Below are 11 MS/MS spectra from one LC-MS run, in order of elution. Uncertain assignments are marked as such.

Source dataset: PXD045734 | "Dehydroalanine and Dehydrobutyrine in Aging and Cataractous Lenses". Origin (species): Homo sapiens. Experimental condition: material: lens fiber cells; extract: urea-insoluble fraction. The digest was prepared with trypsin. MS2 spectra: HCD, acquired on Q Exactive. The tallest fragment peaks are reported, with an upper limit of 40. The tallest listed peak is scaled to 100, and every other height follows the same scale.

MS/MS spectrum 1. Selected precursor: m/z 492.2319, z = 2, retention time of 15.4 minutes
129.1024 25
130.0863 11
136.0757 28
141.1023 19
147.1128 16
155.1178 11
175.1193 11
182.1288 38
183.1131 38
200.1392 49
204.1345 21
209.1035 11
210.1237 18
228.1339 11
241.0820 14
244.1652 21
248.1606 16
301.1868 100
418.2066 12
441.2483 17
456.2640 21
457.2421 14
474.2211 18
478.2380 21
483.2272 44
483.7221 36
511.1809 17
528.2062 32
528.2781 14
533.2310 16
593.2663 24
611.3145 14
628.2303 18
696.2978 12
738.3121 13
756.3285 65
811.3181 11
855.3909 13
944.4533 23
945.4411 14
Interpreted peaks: 147.11 y1 +K, 248.16 y2 +T, 593.27 y5 +D[Cation:Na]AH, 756.33 y6 +Y, 855.39 y7 +V, 228.13 b2 +QV, 528.21 b4 +YD[Cation:Na], 129.10 y1-H2O, 130.09 y1-NH3, 738.31 y6-H2O, 210.12 b2-H2O, 511.18 b4-NH3, 200.14 a2, 483.23 precursor-H2O++, 483.72 precursor-NH3++, 209.10 int AH, 136.08 imm Y
Possible peptides:
1. QVYDAHTK and a sodium ion in place of a proton (+21.982 Da), position not fixed by the fragments	0.90
Protein: Caveolin-1 (CAV1, Q03135)

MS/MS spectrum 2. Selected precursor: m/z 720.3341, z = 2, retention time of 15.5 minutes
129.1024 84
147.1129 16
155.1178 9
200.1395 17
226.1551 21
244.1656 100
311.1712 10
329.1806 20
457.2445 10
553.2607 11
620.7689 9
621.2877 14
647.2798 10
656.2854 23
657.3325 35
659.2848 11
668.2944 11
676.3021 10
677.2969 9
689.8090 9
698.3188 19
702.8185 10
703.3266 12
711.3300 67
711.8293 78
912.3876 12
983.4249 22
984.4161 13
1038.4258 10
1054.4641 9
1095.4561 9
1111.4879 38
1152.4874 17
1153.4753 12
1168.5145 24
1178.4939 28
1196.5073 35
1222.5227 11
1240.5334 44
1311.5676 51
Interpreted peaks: 147.11 y1 +K, 244.17 y2 +P, 553.26 y5 +E[Cation:Na]GT, 912.39 y8 +TEE, 983.42 y9 +A, 1054.46 y10 +A, 1111.49 y11 +G, 1240.53 y12 +E, 620.77 y12++, 1311.57 y13 +A, 656.29 y13++, 200.14 b2 +KA, 329.18 b3 +E, 457.24 b5 +GA, 1038.43 b10, 1095.46 b11 +G, 1196.51 b12 +T, 647.28 b13++ +P, 129.10 y1-H2O, 226.16 y2-H2O, 1222.52 y12-H2O, 311.17 b3-H2O, 1178.49 b12-H2O, 1168.51 a12, 711.33 precursor-H2O++, 711.83 precursor-NH3++
Possible peptides:
1. KAEGAATEEEGTPK, carrying a sodium ion in place of a proton (+21.982 Da) at an undetermined site	0.90
Protein: Brain acid soluble protein 1 (BASP1, P80723)

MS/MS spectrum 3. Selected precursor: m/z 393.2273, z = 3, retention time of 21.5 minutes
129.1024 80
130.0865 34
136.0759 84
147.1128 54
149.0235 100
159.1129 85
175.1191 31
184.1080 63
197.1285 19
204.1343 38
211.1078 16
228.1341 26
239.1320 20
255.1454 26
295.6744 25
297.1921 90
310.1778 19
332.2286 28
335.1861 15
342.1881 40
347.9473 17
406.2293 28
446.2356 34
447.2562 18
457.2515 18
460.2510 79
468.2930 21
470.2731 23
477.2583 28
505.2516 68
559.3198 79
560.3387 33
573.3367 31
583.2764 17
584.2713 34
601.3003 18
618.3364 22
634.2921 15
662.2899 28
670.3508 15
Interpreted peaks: 147.11 y1 +K, 332.23 y2 +K[Carbamidomethyl], 447.26 y3 +D, 560.34 y4 +L, 342.19 b3 +GRQ, 505.25 b4 +Y, 618.34 b5 +L, 129.10 y1-H2O, 130.09 y1-NH3, 477.26 a4, 136.08 imm Y
Possible peptides:
1. GRQYLLDK[Carbamidomethyl]K	0.75
2. other	0.25

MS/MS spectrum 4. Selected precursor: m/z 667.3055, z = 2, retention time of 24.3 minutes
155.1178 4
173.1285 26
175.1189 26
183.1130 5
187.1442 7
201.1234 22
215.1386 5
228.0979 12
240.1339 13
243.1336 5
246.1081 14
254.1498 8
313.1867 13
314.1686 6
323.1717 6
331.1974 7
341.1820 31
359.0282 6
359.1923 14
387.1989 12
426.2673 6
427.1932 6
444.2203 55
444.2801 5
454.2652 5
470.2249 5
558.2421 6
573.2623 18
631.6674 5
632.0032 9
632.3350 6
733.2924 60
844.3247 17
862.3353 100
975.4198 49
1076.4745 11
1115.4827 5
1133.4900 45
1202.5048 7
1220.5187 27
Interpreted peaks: 175.12 y1 +R, 387.20 y3 +PN[Deamidated], 444.22 y4 +G, 573.26 y5 +E, 733.29 y6 +C[Carbamidomethyl], 862.34 y7 +E, 975.42 y8 +I, 1076.47 y9 +T, 1133.49 y10 +G, 1220.52 y11 +S, 201.12 b2 +LS, 359.19 b4 +GT, 427.19 y4-NH3, 844.32 y7-H2O, 1115.48 y10-H2O, 558.24 y10-H2O++, 1202.50 y11-H2O, 183.11 b2-H2O, 240.13 b3-H2O, 341.18 b4-H2O, 454.27 b5-H2O, 173.13 a2, 331.20 a4, 187.14 int TI-CO, 215.14 int TI, 228.10 int SGT-H2O, 243.13 int IE, 246.11 int SGT
Possible peptides:
1. LSGTIEC[Carbamidomethyl]EGPN[Deamidated]R	0.98
Modified residues: carbamidomethylation on C7 and deamidation on N11; Backbone bonds with an ion: 10 of 11; Protein: Phospholipid-transporting ATPase IB (ATP8A2, Q9NTI2); Stretches of unproven order: P10-N11

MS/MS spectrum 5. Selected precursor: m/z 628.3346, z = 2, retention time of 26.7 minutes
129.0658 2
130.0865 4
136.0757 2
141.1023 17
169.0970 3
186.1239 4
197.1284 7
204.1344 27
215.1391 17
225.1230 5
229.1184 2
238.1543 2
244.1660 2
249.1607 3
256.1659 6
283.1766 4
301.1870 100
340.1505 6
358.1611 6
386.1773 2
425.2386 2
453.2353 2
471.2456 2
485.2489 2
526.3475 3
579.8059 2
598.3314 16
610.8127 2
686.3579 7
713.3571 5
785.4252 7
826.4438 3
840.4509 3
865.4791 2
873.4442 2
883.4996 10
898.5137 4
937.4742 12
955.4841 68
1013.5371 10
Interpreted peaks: -
Possible peptides: not identified

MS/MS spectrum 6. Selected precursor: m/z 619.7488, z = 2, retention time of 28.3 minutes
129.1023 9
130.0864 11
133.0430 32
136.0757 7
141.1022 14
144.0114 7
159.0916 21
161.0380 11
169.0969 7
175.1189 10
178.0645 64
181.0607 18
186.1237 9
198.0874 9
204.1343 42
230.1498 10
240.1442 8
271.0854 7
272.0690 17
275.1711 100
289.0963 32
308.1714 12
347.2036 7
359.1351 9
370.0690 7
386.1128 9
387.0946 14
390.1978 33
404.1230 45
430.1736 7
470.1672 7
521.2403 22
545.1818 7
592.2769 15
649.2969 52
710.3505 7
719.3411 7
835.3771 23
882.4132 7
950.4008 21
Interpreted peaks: -
Possible peptides: unknown

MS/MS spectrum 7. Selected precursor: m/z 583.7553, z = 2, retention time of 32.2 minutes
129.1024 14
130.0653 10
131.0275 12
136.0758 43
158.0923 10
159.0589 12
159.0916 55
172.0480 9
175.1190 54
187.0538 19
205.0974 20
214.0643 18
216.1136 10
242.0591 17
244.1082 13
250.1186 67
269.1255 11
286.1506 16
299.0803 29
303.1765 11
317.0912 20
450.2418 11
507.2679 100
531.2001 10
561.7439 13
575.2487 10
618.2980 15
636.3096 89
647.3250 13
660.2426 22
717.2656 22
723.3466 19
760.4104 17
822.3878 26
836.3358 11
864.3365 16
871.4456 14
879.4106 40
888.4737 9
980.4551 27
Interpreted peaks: -
Possible peptides: none found

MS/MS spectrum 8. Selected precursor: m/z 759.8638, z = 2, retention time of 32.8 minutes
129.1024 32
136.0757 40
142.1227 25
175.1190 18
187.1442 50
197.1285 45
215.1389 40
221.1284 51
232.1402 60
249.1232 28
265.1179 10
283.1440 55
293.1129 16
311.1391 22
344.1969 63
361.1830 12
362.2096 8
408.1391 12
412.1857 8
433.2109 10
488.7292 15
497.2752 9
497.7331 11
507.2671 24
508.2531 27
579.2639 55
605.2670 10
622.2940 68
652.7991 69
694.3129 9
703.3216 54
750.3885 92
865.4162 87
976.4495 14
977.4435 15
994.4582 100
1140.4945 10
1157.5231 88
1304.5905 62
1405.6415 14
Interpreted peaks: 175.12 y1 +R, 232.14 y2 +G, 361.18 y3 +Q[Deamidated], 508.25 y4 +F, 622.29 y5 +N, 750.39 y6 +K, 865.42 y7 +D, 433.21 y7++, 994.46 y8 +E, 497.73 y8++, 1157.52 y9 +Y, 579.26 y9++, 1304.59 y10 +F, 652.80 y10++, 1405.64 y11 +T, 703.32 y11++, 215.14 b2 +IT, 362.21 b3 +F, 605.27 y5-NH3, 976.45 y8-H2O, 488.73 y8-H2O++, 1140.49 y9-NH3, 694.31 y11-H2O++, 197.13 b2-H2O, 344.20 b3-H2O, 187.14 a2, 221.13 int TF-CO, 249.12 int TF, 265.12 int YE-CO, 283.14 int FY-CO, 293.11 int YE, 311.14 int FY, 408.14 int YED, 412.19 int TFY, 136.08 imm Y
Possible peptides:
1. ITFYEDKNFQ[Deamidated]GR	0.90
2. ITFYEDKN[Deamidated]FQGR	0.05
Modified residues: deamidation on Q10; Backbone bonds with an ion: 11 of 11; Protein: Gamma-crystallin S (CRYGS, P22914); Stretches of unproven order: none

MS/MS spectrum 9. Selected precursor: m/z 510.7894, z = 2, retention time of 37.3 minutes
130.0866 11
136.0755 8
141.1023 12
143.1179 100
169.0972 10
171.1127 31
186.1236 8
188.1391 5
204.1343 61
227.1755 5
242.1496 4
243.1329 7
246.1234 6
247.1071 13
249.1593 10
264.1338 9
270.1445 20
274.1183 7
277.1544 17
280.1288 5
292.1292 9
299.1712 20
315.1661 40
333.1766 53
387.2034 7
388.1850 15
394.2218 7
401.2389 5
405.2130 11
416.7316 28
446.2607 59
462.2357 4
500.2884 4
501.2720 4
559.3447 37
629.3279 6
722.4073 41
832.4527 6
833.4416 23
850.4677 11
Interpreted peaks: 204.13 y1 +K[Carbamidomethyl], 333.18 y2 +E, 446.26 y3 +L, 559.34 y4 +L, 722.41 y5 +Y, 850.47 y6 +Q, 171.11 b2 +GL, 299.17 b3 +Q, 462.24 b4 +Y, 186.12 y1-H2O, 315.17 y2-H2O, 832.45 y6-H2O, 833.44 y6-NH3, 416.73 y6-H2O++, 143.12 a2, 227.18 int LL, 242.15 int LQ, 243.13 int LE, 249.16 int YL-CO, 264.13 int QY-CO, 277.15 int YL, 292.13 int QY, 405.21 int LQY, 136.08 imm Y
Possible peptides:
1. GLQYLLEK[Carbamidomethyl]	0.70
2. other	0.30

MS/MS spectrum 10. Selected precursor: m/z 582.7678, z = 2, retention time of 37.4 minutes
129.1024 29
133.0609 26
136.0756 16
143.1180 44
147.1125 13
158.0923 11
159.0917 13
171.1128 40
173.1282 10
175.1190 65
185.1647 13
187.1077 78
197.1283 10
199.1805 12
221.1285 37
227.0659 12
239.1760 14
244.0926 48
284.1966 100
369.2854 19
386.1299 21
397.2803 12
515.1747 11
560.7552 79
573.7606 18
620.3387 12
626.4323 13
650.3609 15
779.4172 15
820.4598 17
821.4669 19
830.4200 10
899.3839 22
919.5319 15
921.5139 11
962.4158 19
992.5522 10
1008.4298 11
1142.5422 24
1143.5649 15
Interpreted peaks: 175.12 y1 +R, 650.36 y6, 386.13 b3 +TFD[Cation:Na], 515.17 b4 +E, 158.09 y1-NH3, 899.38 y8-NH3, 221.13 a2, 573.76 precursor-H2O++
Possible peptides:
1. TFDEIASGFR and a sodium ion in place of a proton (+21.982 Da), position not fixed by the fragments	0.40
2. other	0.60

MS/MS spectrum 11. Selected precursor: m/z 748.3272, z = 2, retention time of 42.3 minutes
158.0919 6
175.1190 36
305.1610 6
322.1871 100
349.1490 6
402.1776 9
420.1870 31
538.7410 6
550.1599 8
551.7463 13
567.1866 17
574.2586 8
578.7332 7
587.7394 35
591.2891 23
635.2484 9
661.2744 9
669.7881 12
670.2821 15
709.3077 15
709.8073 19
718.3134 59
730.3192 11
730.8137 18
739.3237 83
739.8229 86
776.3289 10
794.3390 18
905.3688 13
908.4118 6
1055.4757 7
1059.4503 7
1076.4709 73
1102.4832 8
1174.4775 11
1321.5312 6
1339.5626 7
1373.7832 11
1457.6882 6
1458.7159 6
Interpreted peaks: -
Possible peptides: unidentified